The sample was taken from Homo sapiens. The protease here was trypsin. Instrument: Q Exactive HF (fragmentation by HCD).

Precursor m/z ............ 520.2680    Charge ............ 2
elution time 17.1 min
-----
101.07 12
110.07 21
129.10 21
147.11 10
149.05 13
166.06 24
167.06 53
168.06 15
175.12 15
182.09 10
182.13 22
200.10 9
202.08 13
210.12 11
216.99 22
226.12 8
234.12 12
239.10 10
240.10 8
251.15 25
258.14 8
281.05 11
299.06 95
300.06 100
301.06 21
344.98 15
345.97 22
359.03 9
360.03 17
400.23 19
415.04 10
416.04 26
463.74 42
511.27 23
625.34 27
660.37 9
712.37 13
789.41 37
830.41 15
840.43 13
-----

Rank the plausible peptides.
{"QAQSPQPQR": "secure"}

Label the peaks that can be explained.
101.07 a1; 175.12 y1; 182.09 b2-H2O; 200.10 b2; 400.23 y3; 511.27 p-H2O²⁺; 625.34 y5; 712.37 y6; 840.43 y7